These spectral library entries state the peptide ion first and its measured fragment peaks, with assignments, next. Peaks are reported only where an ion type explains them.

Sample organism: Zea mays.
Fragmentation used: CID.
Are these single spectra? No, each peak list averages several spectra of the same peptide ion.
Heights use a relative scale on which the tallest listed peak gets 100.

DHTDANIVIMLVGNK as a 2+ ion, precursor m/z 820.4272
253.088/29.8 b2
318.174/16.6 y3
354.135/20.1 b3
417.240/19.0 y4
469.162/15.8 b4
530.320/20.6 y5
540.196/21.4 b5
654.236/25.0 b6
661.361/23.8 y6
762.904/23.4 y14^2
767.321/34.0 b7
774.442/22.5 y7
811.409/100.0 prec-18^2
866.391/25.9 b8
873.510/23.8 y8
979.473/18.8 b9
1100.639/13.7 y10
1387.745/14.7 y13
P(correct): 99%

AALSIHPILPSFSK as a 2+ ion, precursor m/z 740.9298
234.141/5.4 y2
256.160/4.8 b3
325.181/16.1 b4-18
338.175/4.4 internal SIH
343.191/10.7 b4
381.207/5.9 y3
428.281/5.6 a5
438.264/12.2 b5-18
456.276/6.2 b5
468.239/5.9 y4
504.281/5.6 y9-18^2
513.285/18.0 y9^2
547.281/5.1 y5-18
565.289/52.8 y5
565.337/18.3 a6
569.827/3.8 y10^2
575.322/6.4 b6-18
593.331/54.0 b6
613.342/9.9 y11^2
669.882/10.7 y12^2
670.384/11.4 y12^2 M+1
678.372/16.3 y6
690.383/5.4 b7
705.397/5.7 y13^2
731.914/10.1 prec-18^2
791.457/7.2 y7
803.464/12.0 b8
870.497/4.7 y8-18
888.506/100.0 y8
916.550/29.6 b9
1007.554/8.3 y9-18
1025.566/30.8 y9
1082.624/4.1 b11-18
1100.635/6.2 b11
1138.651/3.9 y10
1225.674/6.3 y11
1247.696/5.0 b12
P(correct): 99%